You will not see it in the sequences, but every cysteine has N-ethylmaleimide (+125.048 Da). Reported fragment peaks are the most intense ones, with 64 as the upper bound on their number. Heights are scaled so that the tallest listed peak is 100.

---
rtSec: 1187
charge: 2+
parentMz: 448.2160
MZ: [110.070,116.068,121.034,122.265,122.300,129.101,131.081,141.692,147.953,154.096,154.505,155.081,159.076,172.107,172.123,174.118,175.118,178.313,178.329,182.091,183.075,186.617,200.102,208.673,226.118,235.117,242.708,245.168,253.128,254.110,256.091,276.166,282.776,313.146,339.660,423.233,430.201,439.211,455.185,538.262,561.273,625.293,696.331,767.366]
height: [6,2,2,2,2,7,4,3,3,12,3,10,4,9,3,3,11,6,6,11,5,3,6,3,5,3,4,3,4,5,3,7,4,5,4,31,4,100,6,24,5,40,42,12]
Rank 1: QAASDFTR
Confidence in the match: 99%
Calculated monoisotopic mass: 894.4195 Da
Intensity explained: 76%
Bond coverage: 7 of 7
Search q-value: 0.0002
Precursor neutral mass: 894.417 Da
Order taken from the database: none
Assignments:
internal AS-28 131.081
internal AS 159.076
a2 172.107
y1 175.118
b2-18 182.091
b2-17 183.075
b2 200.102
b3-18 253.128
b3-17 254.110
y2 276.166
y5^2+ 313.146
y6-18^2+ 339.660
y3 423.233
precursor-18^2+ 439.211
b5-18 455.185
y4 538.262
y5 625.293
y6 696.331
y7 767.366

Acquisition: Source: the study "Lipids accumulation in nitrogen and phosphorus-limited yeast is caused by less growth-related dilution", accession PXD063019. Organisms in this study: Yarrowia lipolytica and Rhodotorula toruloides. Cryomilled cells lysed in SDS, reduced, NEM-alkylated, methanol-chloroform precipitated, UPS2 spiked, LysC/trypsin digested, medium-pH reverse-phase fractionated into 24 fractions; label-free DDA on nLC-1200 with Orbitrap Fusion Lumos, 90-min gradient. Conditions of this sample: strain: IFO0880; material: cells; method: label-free data-dependent acquisition, Orbitrap Fusion Lumos. The digest was prepared with trypsin. Peptide fragmentation: HCD.